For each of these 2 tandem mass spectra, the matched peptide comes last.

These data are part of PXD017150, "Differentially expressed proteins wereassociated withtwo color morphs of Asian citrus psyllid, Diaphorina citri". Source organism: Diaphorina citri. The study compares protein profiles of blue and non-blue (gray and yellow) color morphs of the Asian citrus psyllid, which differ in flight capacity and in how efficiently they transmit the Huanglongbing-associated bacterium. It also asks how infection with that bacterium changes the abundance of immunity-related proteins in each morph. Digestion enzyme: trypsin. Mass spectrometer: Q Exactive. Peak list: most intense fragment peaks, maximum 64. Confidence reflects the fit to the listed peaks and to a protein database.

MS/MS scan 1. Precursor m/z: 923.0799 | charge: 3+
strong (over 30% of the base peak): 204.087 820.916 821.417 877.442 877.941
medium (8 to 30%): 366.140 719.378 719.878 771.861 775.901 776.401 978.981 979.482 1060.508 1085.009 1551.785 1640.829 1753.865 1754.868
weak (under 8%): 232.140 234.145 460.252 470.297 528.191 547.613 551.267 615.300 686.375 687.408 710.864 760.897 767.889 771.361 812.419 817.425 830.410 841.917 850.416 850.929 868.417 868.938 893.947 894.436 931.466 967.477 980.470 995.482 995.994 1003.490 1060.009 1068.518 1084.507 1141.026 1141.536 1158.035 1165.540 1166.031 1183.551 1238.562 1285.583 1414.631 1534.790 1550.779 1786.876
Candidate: VLKETDTVN[+1216.4229]STESK, probability 0.90
Matched intensity: 59% | From protein: Uncharacterized protein LOC103515999 (LOC103515999, A0A1S3DCT9) | Precursor neutral mass: 2766.218 Da | Residues whose order the peaks leave open: V1-E4, T5-D6, T7-N9, S10-E12, S13-K14
Peaks accounted for: 234.15: y2 +SK; 551.27: y5 +STE; 470.30: b4; 686.38: b6 +TD; 204.09: HexNAc oxonium; 366.14: HexHexNAc oxonium; 528.19: Hex2HexNAc oxonium; 775.90: Y0(2+); 877.44: Y1(2+); 978.98: Y2(2+); 1060.01: Y3(2+); 1141.03: Y4(2+); 1550.78: Y0; 1753.87: Y1; 776.40: Y0(2+) isotope; 877.94: Y1(2+) isotope; 979.48: Y2(2+) isotope; 1060.51: Y3(2+) isotope; 1141.54: Y4(2+) isotope; 1551.79: Y0 isotope; 1754.87: Y1 isotope

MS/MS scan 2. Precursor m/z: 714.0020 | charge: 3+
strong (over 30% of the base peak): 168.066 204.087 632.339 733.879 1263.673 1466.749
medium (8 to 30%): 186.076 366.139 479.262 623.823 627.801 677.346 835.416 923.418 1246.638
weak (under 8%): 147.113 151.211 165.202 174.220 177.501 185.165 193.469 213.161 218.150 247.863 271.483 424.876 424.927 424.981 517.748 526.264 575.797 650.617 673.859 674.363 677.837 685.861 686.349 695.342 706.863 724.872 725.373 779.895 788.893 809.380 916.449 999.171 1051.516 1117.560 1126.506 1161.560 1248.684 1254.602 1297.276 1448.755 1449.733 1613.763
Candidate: IVKNNTDNFAK plus an N-glycan near 876 Da; its composition is open, probability 0.90
Precursor neutral mass: 2138.984 Da
Peaks accounted for: 147.11: y1 +K; 218.15: y2 +A; 479.26: y4 +NF; 695.34: y6 +TD; 809.38: y7 +N; 923.42: y8 +N; 1051.52: y9 +K; 526.26: y9(2+); 575.80: y10(2+) +V; 213.16: b2 +IV; 1117.56: b10; 517.75: y9-NH3(2+); 185.17: a2; 168.07: HexNAc-2H2O oxonium; 186.08: HexNAc-H2O oxonium; 204.09: HexNAc oxonium; 366.14: HexHexNAc oxonium; 632.34: Y0(2+); 733.88: Y1(2+); 835.42: Y2(2+); 916.45: Y3(2+); 1263.67: Y0; 1466.75: Y1